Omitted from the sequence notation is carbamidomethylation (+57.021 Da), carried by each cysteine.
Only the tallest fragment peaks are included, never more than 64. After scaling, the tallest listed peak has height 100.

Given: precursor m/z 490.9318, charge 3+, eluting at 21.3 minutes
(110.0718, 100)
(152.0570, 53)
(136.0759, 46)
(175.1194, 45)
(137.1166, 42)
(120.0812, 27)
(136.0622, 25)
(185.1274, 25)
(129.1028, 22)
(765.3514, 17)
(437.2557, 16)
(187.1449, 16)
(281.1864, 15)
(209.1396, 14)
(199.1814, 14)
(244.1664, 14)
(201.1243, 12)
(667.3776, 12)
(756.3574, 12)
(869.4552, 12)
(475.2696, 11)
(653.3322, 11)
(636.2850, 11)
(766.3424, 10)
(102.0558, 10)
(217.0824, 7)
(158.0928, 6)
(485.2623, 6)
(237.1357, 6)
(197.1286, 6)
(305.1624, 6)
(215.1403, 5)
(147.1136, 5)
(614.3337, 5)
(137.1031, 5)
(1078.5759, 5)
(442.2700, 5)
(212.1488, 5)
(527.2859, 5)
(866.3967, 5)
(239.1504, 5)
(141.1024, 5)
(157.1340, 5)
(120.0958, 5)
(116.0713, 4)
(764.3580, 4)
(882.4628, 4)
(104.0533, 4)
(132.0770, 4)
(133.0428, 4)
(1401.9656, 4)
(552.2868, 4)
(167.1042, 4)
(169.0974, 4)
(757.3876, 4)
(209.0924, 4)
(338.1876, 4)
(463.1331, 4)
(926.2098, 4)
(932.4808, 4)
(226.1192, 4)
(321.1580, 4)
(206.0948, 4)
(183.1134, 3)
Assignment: HVRPVTQTDVYR, near certain
Mods: none | Molecular formula: C64H103N21O19 | Calculated mass: 1469.7739 Da | Share of listed intensity explained: 37% | Protein: Rho-associated protein kinase 2 (ROCK2, O75116) | Species: Homo sapiens | Order not shown by the fragments: P4-Q7
Explained peaks:
(110.0718, 100) (imm(H))
(152.0570, 53) (unknown)
(136.0759, 46) (imm(Y))
(175.1194, 45) (y1)
(137.1166, 42) (unknown)
(120.0812, 27) (unknown)
(136.0622, 25) (unknown)
(185.1274, 25) (unknown)
(129.1028, 22) (unknown)
(765.3514, 17) (unknown)
(437.2557, 16) (y3)
(187.1449, 16) (unknown)
(281.1864, 15) (unknown)
(209.1396, 14) (a2)
(199.1814, 14) (unknown)
(244.1664, 14) (unknown)
(201.1243, 12) (unknown)
(667.3776, 12) (y11^2+)
(756.3574, 12) (unknown)
(869.4552, 12) (unknown)
(475.2696, 11) (unknown)
(653.3322, 11) (y5)
(636.2850, 11) (unknown)
(766.3424, 10) (unknown)
(102.0558, 10) (unknown)
(217.0824, 7) (unknown)
(158.0928, 6) (y1-NH3)
(485.2623, 6) (precursor-NH3^3+)
(237.1357, 6) (b2)
(197.1286, 6) (unknown)
(305.1624, 6) (unknown)
(215.1403, 5) (unknown)
(147.1136, 5) (unknown)
(614.3337, 5) (unknown)
(137.1031, 5) (unknown)
(1078.5759, 5) (y9)
(442.2700, 5) (unknown)
(212.1488, 5) (unknown)
(527.2859, 5) (int. PVTQT)
(866.3967, 5) (unknown)
(239.1504, 5) (unknown)
(141.1024, 5) (unknown)
(157.1340, 5) (unknown)
(120.0958, 5) (unknown)
(116.0713, 4) (unknown)
(764.3580, 4) (y6-NH3)
(882.4628, 4) (unknown)
(104.0533, 4) (unknown)
(132.0770, 4) (unknown)
(133.0428, 4) (unknown)
(1401.9656, 4) (unknown)
(552.2868, 4) (y4)
(167.1042, 4) (unknown)
(169.0974, 4) (unknown)
(757.3876, 4) (unknown)
(209.0924, 4) (unknown)
(338.1876, 4) (y2)
(463.1331, 4) (unknown)
(926.2098, 4) (unknown)
(932.4808, 4) (unknown)
(226.1192, 4) (unknown)
(321.1580, 4) (y2-NH3)
(206.0948, 4) (unknown)
(183.1134, 3) (unknown)

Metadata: The sample under study is from Homo sapiens. The sample: material: cultured colon cancer cells; method: Q Exactive LC-MS/MS; extract: non-enriched peptides. The spectra were recorded with HCD fragmentation.